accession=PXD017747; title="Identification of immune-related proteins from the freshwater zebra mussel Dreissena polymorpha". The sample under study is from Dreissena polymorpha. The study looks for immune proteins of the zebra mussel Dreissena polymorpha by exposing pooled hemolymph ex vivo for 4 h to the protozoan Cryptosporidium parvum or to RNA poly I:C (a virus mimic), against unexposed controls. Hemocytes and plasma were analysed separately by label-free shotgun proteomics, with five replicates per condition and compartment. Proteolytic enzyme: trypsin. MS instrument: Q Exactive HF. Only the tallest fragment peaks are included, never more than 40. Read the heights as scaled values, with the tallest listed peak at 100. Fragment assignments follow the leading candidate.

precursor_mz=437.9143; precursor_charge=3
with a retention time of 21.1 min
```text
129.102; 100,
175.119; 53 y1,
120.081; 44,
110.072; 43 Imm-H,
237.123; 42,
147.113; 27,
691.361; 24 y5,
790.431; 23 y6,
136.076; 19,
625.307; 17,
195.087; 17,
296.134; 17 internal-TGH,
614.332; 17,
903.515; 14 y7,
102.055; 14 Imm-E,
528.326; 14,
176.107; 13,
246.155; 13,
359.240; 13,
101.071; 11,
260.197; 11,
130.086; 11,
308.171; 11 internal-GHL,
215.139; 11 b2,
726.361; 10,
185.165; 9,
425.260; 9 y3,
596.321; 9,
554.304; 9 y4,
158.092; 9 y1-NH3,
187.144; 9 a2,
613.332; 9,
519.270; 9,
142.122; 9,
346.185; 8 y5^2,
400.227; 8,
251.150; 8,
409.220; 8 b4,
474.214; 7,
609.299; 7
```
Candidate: ITGHLVHELHR [99%]
PTMs: none; Theoretical neutral mass: 1310.7208 Da; Error: +0.2 ppm; Share of listed intensity explained: 37%; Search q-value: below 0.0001; Protein: Mitochondrial 3-ketoacyl-coa thiolase (DPMN_008950, A0A9D4N0A8); Order not fixed by the main ion series: I1-T2, G3-H4, L9-H10